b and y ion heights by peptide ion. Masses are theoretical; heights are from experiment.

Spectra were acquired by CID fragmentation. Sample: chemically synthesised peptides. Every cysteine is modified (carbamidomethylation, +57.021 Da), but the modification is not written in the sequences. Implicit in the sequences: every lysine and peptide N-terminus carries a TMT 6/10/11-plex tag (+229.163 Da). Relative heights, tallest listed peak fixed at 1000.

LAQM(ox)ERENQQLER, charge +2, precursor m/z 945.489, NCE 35
m/z: 343.254 abundance: 107 ann: b1
m/z: 414.291 abundance: 214 ann: b2
m/z: 417.246 abundance: 107 ann: y3
m/z: 536.778 abundance: 107 ann: y8(2+)
m/z: 542.350 abundance: 143 ann: b3
m/z: 545.304 abundance: 107 ann: y4
m/z: 601.300 abundance: 71 ann: y9(2+)
m/z: 673.363 abundance: 393 ann: y5
m/z: 674.817 abundance: 107 ann: y10(2+)
m/z: 689.385 abundance: 71 ann: b4
m/z: 737.370 abundance: 107 ann: b10(2+)
m/z: 738.847 abundance: 107 ann: y11(2+)
m/z: 774.365 abundance: 71 ann: y12(2+)
m/z: 787.406 abundance: 750 ann: y6
m/z: 793.912 abundance: 179 ann: b11(2+)
m/z: 818.428 abundance: 679 ann: b5
m/z: 858.433 abundance: 786 ann: b12(2+)
m/z: 916.448 abundance: 607 ann: y7
m/z: 974.529 abundance: 71 ann: b6
m/z: 1072.549 abundance: 1000 ann: y8
m/z: 1103.572 abundance: 357 ann: b7
m/z: 1201.592 abundance: 107 ann: y9
m/z: 1217.615 abundance: 107 ann: b8
m/z: 1345.673 abundance: 71 ann: b9
m/z: 1473.732 abundance: 36 ann: b10
m/z: 1586.816 abundance: 36 ann: b11
m/z: 1715.858 abundance: 607 ann: b12

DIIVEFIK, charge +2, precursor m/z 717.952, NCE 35
m/z: 345.197 abundance: 700 ann: b1
m/z: 376.276 abundance: 740 ann: y1
m/z: 458.281 abundance: 720 ann: b2
m/z: 489.360 abundance: 440 ann: y2
m/z: 545.857 abundance: 10 ann: y7(2+)
m/z: 571.365 abundance: 1000 ann: b3
m/z: 636.428 abundance: 740 ann: y3
m/z: 670.434 abundance: 760 ann: b4
m/z: 765.471 abundance: 730 ann: y4
m/z: 799.476 abundance: 630 ann: b5
m/z: 864.539 abundance: 890 ann: y5
m/z: 946.545 abundance: 380 ann: b6
m/z: 977.623 abundance: 600 ann: y6
m/z: 1059.629 abundance: 300 ann: b7
m/z: 1090.707 abundance: 310 ann: y7

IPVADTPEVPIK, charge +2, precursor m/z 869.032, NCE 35
m/z: 343.254 abundance: 490 ann: b1
m/z: 376.276 abundance: 326 ann: y1
m/z: 440.307 abundance: 41 ann: b2
m/z: 456.292 abundance: 41 ann: y6(2+)
m/z: 489.360 abundance: 41 ann: y2
m/z: 539.375 abundance: 82 ann: b3
m/z: 586.413 abundance: 959 ann: y3
m/z: 610.413 abundance: 102 ann: b4
m/z: 685.481 abundance: 204 ann: y4
m/z: 697.908 abundance: 286 ann: y11(2+)
m/z: 725.440 abundance: 755 ann: b5
m/z: 826.487 abundance: 306 ann: b6
m/z: 911.576 abundance: 490 ann: y6
m/z: 1012.624 abundance: 694 ann: y7
m/z: 1052.583 abundance: 143 ann: b8
m/z: 1127.651 abundance: 102 ann: y8
m/z: 1151.651 abundance: 347 ann: b9
m/z: 1198.688 abundance: 82 ann: y9
m/z: 1297.756 abundance: 20 ann: y10
m/z: 1361.788 abundance: 143 ann: b11
m/z: 1394.809 abundance: 1000 ann: y11

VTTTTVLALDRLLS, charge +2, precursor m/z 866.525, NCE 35
m/z: 329.239 abundance: 130 ann: b1
m/z: 430.286 abundance: 70 ann: b2
m/z: 488.319 abundance: 320 ann: y4
m/z: 531.334 abundance: 60 ann: b3
m/z: 603.346 abundance: 50 ann: y5
m/z: 632.382 abundance: 70 ann: b4
m/z: 700.919 abundance: 430 ann: b11(2+)
m/z: 702.409 abundance: 30 ann: y13(2+)
m/z: 716.430 abundance: 90 ann: y6
m/z: 733.429 abundance: 140 ann: b5
m/z: 757.461 abundance: 340 ann: b12(2+)
m/z: 787.467 abundance: 140 ann: y7
m/z: 814.003 abundance: 1000 ann: b13(2+)
m/z: 832.498 abundance: 240 ann: b6
m/z: 900.551 abundance: 160 ann: y8
m/z: 945.582 abundance: 260 ann: b7
m/z: 999.620 abundance: 100 ann: y9
m/z: 1016.619 abundance: 250 ann: b8
m/z: 1100.667 abundance: 130 ann: y10
m/z: 1129.703 abundance: 60 ann: b9
m/z: 1201.715 abundance: 120 ann: y11
m/z: 1244.730 abundance: 250 ann: b10
m/z: 1302.763 abundance: 130 ann: y12
m/z: 1403.810 abundance: 390 ann: y13
m/z: 1513.915 abundance: 10 ann: b12

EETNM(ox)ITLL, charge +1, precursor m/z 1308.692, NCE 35
m/z: 488.255 abundance: 70 ann: b2
m/z: 589.303 abundance: 60 ann: b3
m/z: 606.353 abundance: 10 ann: y5
m/z: 703.346 abundance: 180 ann: b4
m/z: 850.381 abundance: 310 ann: b5
m/z: 963.465 abundance: 510 ann: b6
m/z: 1064.513 abundance: 480 ann: b7
m/z: 1177.597 abundance: 1000 ann: b8

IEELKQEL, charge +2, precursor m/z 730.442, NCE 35
m/z: 343.254 abundance: 120 ann: b1
m/z: 430.276 abundance: 40 ann: y5(2+)
m/z: 472.297 abundance: 140 ann: b2
m/z: 536.344 abundance: 230 ann: b5(2+)
m/z: 559.319 abundance: 10 ann: y7(2+)
m/z: 600.374 abundance: 570 ann: b6(2+)
m/z: 601.339 abundance: 240 ann: b3
m/z: 664.895 abundance: 1000 ann: b7(2+)
m/z: 714.424 abundance: 80 ann: b4
m/z: 746.461 abundance: 90 ann: y4
m/z: 859.545 abundance: 140 ann: y5
m/z: 988.588 abundance: 140 ann: y6
m/z: 1071.681 abundance: 20 ann: b5
m/z: 1117.630 abundance: 200 ann: y7

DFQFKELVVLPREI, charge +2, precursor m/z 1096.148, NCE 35
m/z: 345.197 abundance: 50 ann: b1
m/z: 514.298 abundance: 100 ann: y4
m/z: 620.324 abundance: 30 ann: b3
m/z: 627.382 abundance: 130 ann: y5
m/z: 683.892 abundance: 90 ann: b7(2+)
m/z: 712.956 abundance: 20 ann: y10(2+)
m/z: 726.451 abundance: 90 ann: y6
m/z: 733.426 abundance: 150 ann: b8(2+)
m/z: 767.393 abundance: 40 ann: b4
m/z: 782.961 abundance: 100 ann: b9(2+)
m/z: 786.490 abundance: 10 ann: y11(2+)
m/z: 825.519 abundance: 80 ann: y7
m/z: 839.503 abundance: 60 ann: b10(2+)
m/z: 850.519 abundance: 20 ann: y12(2+)
m/z: 888.029 abundance: 10 ann: b11(2+)
m/z: 924.053 abundance: 1000 ann: y13(2+)
m/z: 938.603 abundance: 110 ann: y8
m/z: 966.080 abundance: 80 ann: b12(2+)
m/z: 1030.601 abundance: 130 ann: b13(2+)
m/z: 1067.646 abundance: 110 ann: y9
m/z: 1124.651 abundance: 40 ann: b5
m/z: 1253.693 abundance: 120 ann: b6
m/z: 1366.777 abundance: 100 ann: b7
m/z: 1424.904 abundance: 50 ann: y10
m/z: 1465.846 abundance: 130 ann: b8
m/z: 1564.914 abundance: 150 ann: b9
m/z: 1571.972 abundance: 30 ann: y11
m/z: 1677.998 abundance: 110 ann: b10
m/z: 1847.099 abundance: 40 ann: y13

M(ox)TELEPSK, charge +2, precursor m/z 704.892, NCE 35
m/z: 376.276 abundance: 110 ann: y1
m/z: 377.206 abundance: 90 ann: b1
m/z: 401.747 abundance: 20 ann: y5(2+)
m/z: 463.308 abundance: 20 ann: y2
m/z: 478.253 abundance: 50 ann: b2
m/z: 516.792 abundance: 20 ann: y7(2+)
m/z: 560.361 abundance: 1000 ann: y3
m/z: 607.296 abundance: 220 ann: b3
m/z: 689.403 abundance: 250 ann: y4
m/z: 720.380 abundance: 70 ann: b4
m/z: 802.487 abundance: 230 ann: y5
m/z: 849.423 abundance: 500 ann: b5
m/z: 931.530 abundance: 70 ann: y6
m/z: 1032.578 abundance: 180 ann: y7
m/z: 1033.507 abundance: 90 ann: b7

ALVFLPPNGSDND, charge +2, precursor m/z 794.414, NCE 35
m/z: 248.088 abundance: 20 ann: y2
m/z: 414.291 abundance: 10 ann: b2
m/z: 507.168 abundance: 10 ann: y5
m/z: 513.360 abundance: 70 ann: b3
m/z: 621.211 abundance: 20 ann: y6
m/z: 660.428 abundance: 90 ann: b4
m/z: 718.264 abundance: 40 ann: y7
m/z: 773.512 abundance: 1000 ann: b5
m/z: 815.317 abundance: 810 ann: y8
m/z: 870.565 abundance: 20 ann: b6
m/z: 928.401 abundance: 50 ann: y9
m/z: 967.618 abundance: 10 ann: b7
m/z: 1075.469 abundance: 50 ann: y10
m/z: 1081.661 abundance: 20 ann: b8
m/z: 1174.537 abundance: 20 ann: y11
m/z: 1340.741 abundance: 10 ann: b11

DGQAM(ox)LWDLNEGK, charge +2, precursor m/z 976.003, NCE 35
m/z: 345.197 abundance: 290 ann: b1
m/z: 376.276 abundance: 80 ann: y1
m/z: 402.219 abundance: 40 ann: b2
m/z: 433.297 abundance: 350 ann: y2
m/z: 452.750 abundance: 20 ann: y6(2+)
m/z: 530.277 abundance: 180 ann: b3
m/z: 545.790 abundance: 80 ann: y7(2+)
m/z: 562.340 abundance: 90 ann: y3
m/z: 601.314 abundance: 200 ann: b4
m/z: 602.332 abundance: 30 ann: y8(2+)
m/z: 676.383 abundance: 200 ann: y4
m/z: 748.350 abundance: 180 ann: b5
m/z: 789.467 abundance: 1000 ann: y5
m/z: 803.908 abundance: 30 ann: y12(2+)
m/z: 861.434 abundance: 320 ann: b6
m/z: 904.494 abundance: 450 ann: y6
m/z: 1047.513 abundance: 130 ann: b7
m/z: 1090.573 abundance: 340 ann: y7
m/z: 1162.540 abundance: 510 ann: b8
m/z: 1203.657 abundance: 150 ann: y8
m/z: 1275.624 abundance: 140 ann: b9
m/z: 1350.693 abundance: 60 ann: y9
m/z: 1389.667 abundance: 50 ann: b10
m/z: 1421.730 abundance: 60 ann: y10
m/z: 1518.710 abundance: 180 ann: b11
m/z: 1549.788 abundance: 20 ann: y11
m/z: 1606.810 abundance: 230 ann: y12